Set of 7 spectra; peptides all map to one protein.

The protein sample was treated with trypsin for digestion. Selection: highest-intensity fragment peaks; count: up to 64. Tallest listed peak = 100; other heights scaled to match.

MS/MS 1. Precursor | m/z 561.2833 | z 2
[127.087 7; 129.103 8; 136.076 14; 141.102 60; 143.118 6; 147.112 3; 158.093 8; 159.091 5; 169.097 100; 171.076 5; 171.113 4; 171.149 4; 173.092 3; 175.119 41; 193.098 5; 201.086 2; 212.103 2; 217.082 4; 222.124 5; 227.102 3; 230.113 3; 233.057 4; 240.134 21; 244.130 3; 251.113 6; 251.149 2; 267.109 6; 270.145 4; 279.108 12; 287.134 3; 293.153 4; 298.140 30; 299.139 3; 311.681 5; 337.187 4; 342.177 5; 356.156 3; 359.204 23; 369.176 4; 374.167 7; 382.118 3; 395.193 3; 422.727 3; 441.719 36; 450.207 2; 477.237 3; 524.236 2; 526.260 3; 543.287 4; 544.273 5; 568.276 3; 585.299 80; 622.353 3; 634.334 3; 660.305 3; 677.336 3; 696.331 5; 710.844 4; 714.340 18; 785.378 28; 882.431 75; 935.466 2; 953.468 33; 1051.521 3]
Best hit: APAPAEPEPSR (almost certain)
Ions assigned:
* 141.102 = a2
* 158.093 = y1-NH3
* 169.097 = b2
* 173.092 = internal AE-CO
* 175.119 = y1
* 201.086 = internal AE
* 222.124 = b3-H2O
* 227.102 = internal EP
* 240.134 = b3
* 293.153 = y5++
* 298.140 = internal PAE
* 337.187 = b4
* 342.177 = y3-NH3
* 359.204 = y3
* 369.176 = internal APAE
* 395.193 = internal PAEP
* 441.719 = y8++
* 477.237 = y9++
* 524.236 = internal PAEPE
* 568.276 = y5-NH3
* 585.299 = y5
* 696.331 = y6-H2O
* 714.340 = y6
* 785.378 = y7
* 882.431 = y8
* 935.466 = y9-H2O
* 953.468 = y9

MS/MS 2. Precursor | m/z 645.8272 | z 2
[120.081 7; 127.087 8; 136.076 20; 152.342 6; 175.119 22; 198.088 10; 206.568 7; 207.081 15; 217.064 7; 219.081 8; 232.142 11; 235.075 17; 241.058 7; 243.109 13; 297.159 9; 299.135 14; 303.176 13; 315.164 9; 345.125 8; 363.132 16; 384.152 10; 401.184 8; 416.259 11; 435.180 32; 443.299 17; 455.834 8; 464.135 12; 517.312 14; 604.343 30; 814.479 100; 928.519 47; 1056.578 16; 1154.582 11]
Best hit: M(+15.99)SQNPLSTLAGR (almost certain)
Ions assigned:
* 175.119 = y1
* 207.081 = a2
* 217.064 = b2-H2O
* 232.142 = y2
* 235.075 = b2
* 243.109 = internal QN
* 299.135 = b3-CH4SO
* 303.176 = y3
* 345.125 = b3-H2O
* 363.132 = b3
* 416.259 = y4
* 517.312 = y5
* 604.343 = y6
* 814.479 = y8
* 928.519 = y9
* 1056.578 = y10

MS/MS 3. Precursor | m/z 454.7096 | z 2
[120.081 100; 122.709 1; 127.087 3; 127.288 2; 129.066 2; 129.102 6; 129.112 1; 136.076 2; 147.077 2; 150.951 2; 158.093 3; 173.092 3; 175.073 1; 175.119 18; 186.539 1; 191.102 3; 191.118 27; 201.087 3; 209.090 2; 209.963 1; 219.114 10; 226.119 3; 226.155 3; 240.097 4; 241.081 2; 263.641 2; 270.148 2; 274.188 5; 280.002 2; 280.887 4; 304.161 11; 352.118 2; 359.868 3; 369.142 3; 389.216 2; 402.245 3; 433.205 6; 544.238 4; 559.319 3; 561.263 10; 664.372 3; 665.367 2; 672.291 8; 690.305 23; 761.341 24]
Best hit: FAEQEER (almost certain)
Ions assigned:
* 120.081 = imm(F)
* 158.093 = y1-NH3
* 173.092 = internal AE-CO
* 175.119 = y1
* 191.118 = a2
* 201.087 = internal AE
* 219.114 = b2
* 304.161 = y2
* 433.205 = y3
* 544.238 = y4-NH3
* 561.263 = y4
* 672.291 = y5-H2O
* 690.305 = y5
* 761.341 = y6

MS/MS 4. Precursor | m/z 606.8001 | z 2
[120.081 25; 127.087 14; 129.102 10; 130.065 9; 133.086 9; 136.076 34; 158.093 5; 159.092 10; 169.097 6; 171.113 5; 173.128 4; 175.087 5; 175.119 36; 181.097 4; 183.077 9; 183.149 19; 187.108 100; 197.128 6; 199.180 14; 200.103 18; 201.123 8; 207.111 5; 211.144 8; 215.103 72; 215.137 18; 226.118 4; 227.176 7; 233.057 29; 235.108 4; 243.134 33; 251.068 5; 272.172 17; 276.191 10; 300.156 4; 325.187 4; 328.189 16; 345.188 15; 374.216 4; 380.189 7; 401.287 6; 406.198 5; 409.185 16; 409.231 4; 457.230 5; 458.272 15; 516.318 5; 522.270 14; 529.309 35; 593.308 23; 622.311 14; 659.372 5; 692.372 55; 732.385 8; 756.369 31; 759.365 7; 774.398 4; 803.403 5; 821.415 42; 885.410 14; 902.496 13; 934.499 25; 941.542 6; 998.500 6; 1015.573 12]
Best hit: DVLEYAISM(+15.99)R (almost certain)
Ions assigned:
* 136.076 = imm(Y)
* 158.093 = y1-NH3
* 175.119 = y1
* 187.108 = a2
* 215.103 = b2
* 328.189 = b3
* 345.188 = y3-CH4SO
* 406.198 = internal LEY
* 409.185 = y3
* 457.230 = b4
* 458.272 = y4-CH4SO
* 522.270 = y4
* 529.309 = y5-CH4SO
* 593.308 = y5
* 692.372 = y6-CH4SO
* 756.369 = y6
* 821.415 = y7-CH4SO
* 885.410 = y7
* 934.499 = y8-CH4SO
* 998.500 = y8

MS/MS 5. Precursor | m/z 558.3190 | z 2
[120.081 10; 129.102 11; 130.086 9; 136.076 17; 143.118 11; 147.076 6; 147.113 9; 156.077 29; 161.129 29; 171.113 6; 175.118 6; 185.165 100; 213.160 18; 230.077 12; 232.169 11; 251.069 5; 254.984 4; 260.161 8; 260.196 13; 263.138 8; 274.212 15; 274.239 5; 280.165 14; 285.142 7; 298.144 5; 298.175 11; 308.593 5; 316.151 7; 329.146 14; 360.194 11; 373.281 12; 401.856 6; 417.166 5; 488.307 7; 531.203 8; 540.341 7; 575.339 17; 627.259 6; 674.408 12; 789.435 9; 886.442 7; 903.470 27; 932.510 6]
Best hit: VINDVSDLLK (almost certain)
Ions assigned:
* 129.102 = y1-H2O
* 130.086 = y1-NH3
* 147.113 = y1
* 185.165 = a2
* 213.160 = b2
* 230.077 = internal ND
* 260.196 = y2
* 316.151 = internal SDL
* 329.146 = internal NDV
* 373.281 = y3
* 488.307 = y4
* 575.339 = y5
* 674.408 = y6
* 789.435 = y7
* 903.470 = y8

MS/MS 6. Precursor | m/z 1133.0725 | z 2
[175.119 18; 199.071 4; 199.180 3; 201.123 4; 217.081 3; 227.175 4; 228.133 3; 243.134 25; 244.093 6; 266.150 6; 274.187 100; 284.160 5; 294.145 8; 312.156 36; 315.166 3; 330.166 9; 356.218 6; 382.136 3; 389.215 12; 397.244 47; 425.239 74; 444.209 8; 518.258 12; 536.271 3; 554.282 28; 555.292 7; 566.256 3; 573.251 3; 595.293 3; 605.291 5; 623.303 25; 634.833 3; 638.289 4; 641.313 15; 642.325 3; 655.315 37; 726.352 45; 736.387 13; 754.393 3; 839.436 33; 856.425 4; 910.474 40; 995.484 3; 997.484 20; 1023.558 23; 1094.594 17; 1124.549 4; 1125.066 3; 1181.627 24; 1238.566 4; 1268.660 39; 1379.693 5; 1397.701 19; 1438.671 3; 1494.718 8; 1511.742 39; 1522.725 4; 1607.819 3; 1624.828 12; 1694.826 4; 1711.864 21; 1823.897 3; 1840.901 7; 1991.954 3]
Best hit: (-17.03)-QSLLESLNESSALALAHEDVR (almost certain)
Ions assigned:
* 175.119 = y1
* 199.071 = b2
* 199.180 = internal LL-CO
* 201.123 = internal SL
* 217.081 = internal ES
* 227.175 = internal LL
* 228.133 = internal LN
* 243.134 = internal LE
* 244.093 = internal NE
* 274.187 = y2
* 284.160 = a3
* 294.145 = b3-H2O
* 312.156 = b3
* 315.166 = internal SLN
* 330.166 = internal LES
* 356.218 = internal LLE
* 382.136 = internal HED
* 389.215 = y3
* 397.244 = a4
* 425.239 = b4
* 444.209 = internal ESLN
* 518.258 = y4
* 536.271 = b5-H2O
* 554.282 = b5
* 623.303 = b6-H2O
* 634.833 = y12++
* 638.289 = y5-NH3
* 641.313 = b6
* 655.315 = y5
* 726.352 = y6
* 736.387 = b7-H2O
* 754.393 = b7
* 839.436 = y7
* 856.425 = y16++
* 910.474 = y8
* 997.484 = b9
* 1023.558 = y9
* 1094.594 = y10
* 1124.549 = prec-NH3++
* 1181.627 = y11
* 1268.660 = y12
* 1379.693 = y13-H2O
* 1397.701 = y13
* 1494.718 = y14-NH3
* 1511.742 = y14
* 1624.828 = y15
* 1694.826 = y16-NH3
* 1711.864 = y16
* 1840.901 = y17
* 1991.954 = b19

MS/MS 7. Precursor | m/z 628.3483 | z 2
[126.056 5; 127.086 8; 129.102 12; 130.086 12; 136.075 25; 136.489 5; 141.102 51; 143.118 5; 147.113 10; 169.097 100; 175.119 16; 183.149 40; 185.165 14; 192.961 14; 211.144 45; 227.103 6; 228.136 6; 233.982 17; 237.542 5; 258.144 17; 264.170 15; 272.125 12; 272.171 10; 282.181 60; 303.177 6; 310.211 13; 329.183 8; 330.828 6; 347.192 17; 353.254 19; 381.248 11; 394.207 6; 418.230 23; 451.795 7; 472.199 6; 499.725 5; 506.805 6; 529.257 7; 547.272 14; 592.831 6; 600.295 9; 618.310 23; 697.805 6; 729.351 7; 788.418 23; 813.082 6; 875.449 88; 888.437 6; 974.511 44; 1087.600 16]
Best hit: APLVSGIAEAAEK (almost certain)
Ions assigned:
* 129.102 = y1-H2O
* 130.086 = y1-NH3
* 141.102 = a2
* 147.113 = y1
* 169.097 = b2
* 183.149 = internal PL-CO
* 211.144 = internal PL
* 258.144 = y2-H2O
* 264.170 = b3-H2O
* 272.125 = internal AEA
* 282.181 = b3
* 310.211 = internal PLV
* 329.183 = y3-H2O
* 347.192 = y3
* 353.254 = a4
* 381.248 = b4
* 418.230 = y4
* 529.257 = y5-H2O
* 547.272 = y5
* 592.831 = y12++
* 600.295 = y6-H2O
* 618.310 = y6
* 788.418 = y8
* 875.449 = y9
* 974.511 = y10
* 1087.600 = y11

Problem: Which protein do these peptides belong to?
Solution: PCI domain-containing protein (PTSG_10905, F2URC3, Salpingoeca rosetta).

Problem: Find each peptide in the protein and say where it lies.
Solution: VINDVSDLLK (311-320), QSLLESLNESSALALAHEDVR (429-449), DVLEYAISMR (491-500), MSQNPLSTLAGR (580-591), APLVSGIAEAAEK (606-618), FAEQEER (838-844), APAPAEPEPSR (958-968).

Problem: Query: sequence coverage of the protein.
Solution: 8% coverage, from 84 of 1106 residues.